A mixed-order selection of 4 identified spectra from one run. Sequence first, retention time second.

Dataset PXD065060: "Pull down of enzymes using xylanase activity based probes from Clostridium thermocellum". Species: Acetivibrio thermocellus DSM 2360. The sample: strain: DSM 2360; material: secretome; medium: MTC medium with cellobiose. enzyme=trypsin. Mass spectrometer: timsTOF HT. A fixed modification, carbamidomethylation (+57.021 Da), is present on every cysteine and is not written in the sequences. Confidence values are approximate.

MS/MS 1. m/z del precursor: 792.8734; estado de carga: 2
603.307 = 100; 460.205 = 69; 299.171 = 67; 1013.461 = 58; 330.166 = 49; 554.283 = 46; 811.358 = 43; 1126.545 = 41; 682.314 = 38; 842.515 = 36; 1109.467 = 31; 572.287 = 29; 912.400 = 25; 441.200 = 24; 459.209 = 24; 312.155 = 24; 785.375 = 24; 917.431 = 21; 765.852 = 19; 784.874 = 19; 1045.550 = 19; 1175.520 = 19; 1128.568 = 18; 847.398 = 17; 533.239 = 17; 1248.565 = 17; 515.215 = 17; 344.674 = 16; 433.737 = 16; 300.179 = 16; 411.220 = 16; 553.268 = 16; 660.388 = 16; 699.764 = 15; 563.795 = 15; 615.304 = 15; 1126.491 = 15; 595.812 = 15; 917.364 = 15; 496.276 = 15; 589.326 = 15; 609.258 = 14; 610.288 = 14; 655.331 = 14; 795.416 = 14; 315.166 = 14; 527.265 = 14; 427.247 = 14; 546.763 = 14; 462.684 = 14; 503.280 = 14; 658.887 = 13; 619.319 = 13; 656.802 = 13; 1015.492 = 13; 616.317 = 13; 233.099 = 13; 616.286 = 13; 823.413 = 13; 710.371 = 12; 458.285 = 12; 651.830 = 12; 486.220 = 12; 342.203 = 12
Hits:
1. ETVELTTEEAYSGR: 99%
Annotated peaks: 312.155: b3-H2O | 330.166: b3 | 342.203: internal VEL | 441.200: b4-H2O | 459.209: b4 | 553.268: y5 | 554.283: b5-H2O | 572.287: b5 | 655.331: b6-H2O | 682.314: y6 | 811.358: y7 | 912.400: y8 | 1013.461: y9 | 1126.545: y10 | 1248.565: b11-H2O
Retention time: 5.5 min

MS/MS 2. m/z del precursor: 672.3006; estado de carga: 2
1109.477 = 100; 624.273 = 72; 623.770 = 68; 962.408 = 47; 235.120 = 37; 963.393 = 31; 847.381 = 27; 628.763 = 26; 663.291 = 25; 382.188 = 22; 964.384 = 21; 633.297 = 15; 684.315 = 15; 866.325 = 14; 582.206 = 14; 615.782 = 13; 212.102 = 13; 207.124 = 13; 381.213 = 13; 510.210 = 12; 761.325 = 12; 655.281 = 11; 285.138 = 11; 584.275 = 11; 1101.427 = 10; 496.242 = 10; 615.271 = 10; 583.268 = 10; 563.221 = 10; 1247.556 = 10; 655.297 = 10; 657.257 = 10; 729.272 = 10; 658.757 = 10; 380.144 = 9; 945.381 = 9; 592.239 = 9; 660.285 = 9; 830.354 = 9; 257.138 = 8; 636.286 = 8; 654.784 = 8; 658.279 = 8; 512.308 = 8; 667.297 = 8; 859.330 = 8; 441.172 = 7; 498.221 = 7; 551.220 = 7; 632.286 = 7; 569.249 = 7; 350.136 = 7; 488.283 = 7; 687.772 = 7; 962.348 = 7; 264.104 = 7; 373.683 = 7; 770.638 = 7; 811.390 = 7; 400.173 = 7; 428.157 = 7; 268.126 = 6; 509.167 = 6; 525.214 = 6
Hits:
1. PHFDYTSDFSK: 99%
Annotated peaks: 207.124: a2 | 235.120: b2 | 350.136: internal SDF | 380.144: internal DYT | 381.213: y3 | 382.188: b3 | 496.242: y4 | 563.221: internal HFDY | 583.268: y5 | 615.271: y10-NH3++ | 623.770: y10++ | 624.273: y10++ isotope | 632.286: a5 | 660.285: b5 | 663.291: precursor-H2O++ | 667.297: y6-NH3 | 684.315: y6 | 761.325: b6 | 830.354: b7-H2O | 847.381: y7 | 945.381: b8-H2O | 962.408: y8 | 963.393: b8 | 1109.477: y9
Retention time: 7.4 min

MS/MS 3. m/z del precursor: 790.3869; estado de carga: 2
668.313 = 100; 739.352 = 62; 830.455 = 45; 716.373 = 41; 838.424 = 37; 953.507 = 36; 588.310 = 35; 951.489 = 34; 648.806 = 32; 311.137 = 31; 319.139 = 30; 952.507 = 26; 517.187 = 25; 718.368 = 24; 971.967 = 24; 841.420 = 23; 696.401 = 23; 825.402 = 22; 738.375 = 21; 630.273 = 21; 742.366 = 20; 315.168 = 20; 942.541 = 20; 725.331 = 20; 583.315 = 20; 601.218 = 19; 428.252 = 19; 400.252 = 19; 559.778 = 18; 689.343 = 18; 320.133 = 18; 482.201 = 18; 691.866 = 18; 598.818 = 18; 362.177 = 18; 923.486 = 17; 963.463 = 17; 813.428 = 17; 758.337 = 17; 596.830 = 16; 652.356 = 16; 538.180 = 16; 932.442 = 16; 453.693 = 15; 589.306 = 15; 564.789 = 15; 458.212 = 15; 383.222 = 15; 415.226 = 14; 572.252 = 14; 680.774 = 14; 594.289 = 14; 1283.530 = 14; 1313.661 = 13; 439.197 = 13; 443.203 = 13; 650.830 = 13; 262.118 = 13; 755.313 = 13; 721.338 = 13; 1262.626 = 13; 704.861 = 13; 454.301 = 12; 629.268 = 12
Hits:
1. GNFYFLVAPGATHW: 99%
Annotated peaks: 319.139: b3 | 443.203: y3 | 482.201: b4 | 572.252: internal NFYF | 629.268: b5 | 668.313: y6 | 704.861: y12++ | 721.338: y7-H2O | 725.331: b6-NH3 | 739.352: y7 | 742.366: b6 | 813.428: a7 | 838.424: y8 | 841.420: b7 | 951.489: y9
Retention time: 10.7 min

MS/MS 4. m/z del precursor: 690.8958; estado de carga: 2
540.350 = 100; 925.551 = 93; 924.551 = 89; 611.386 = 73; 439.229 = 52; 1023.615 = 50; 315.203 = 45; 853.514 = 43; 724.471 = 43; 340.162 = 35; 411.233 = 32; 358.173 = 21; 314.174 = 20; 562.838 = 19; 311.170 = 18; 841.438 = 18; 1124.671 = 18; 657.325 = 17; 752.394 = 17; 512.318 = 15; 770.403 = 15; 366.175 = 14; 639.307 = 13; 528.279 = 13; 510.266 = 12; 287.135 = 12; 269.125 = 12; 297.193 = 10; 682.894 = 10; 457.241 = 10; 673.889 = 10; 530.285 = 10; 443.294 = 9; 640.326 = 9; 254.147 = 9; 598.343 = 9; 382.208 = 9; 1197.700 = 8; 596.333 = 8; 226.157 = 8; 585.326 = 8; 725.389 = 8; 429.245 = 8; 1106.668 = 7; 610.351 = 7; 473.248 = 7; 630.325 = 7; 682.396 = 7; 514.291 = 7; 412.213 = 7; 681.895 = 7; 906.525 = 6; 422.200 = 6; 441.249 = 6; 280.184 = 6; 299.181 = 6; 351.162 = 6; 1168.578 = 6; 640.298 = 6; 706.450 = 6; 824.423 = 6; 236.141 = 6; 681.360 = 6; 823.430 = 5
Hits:
1. GGAATVAELAPKPAK: 99%
Annotated peaks: 226.157: internal PK | 297.193: y3-H2O | 314.174: internal AEL | 315.203: y3 | 340.162: b5-H2O | 358.173: b5 | 429.245: a6 | 439.229: b6-H2O | 443.294: y4 | 457.241: b6 | 510.266: b7-H2O | 512.318: y10++ | 528.279: b7 | 540.350: y5 | 562.838: y11++ | 611.386: y6 | 639.307: b8-H2O | 657.325: b8 | 681.895: precursor-H2O++ | 682.396: precursor-H2O++ isotope | 682.894: precursor-H2O++ 2nd isotope | 724.471: y7 | 752.394: b9-H2O | 770.403: b9 | 823.430: b10-H2O | 841.438: b10 | 853.514: y8 | 924.551: y9 | 925.551: y9 isotope | 1023.615: y10 | 1106.668: y11-H2O | 1124.671: y11
Retention time: 8.1 min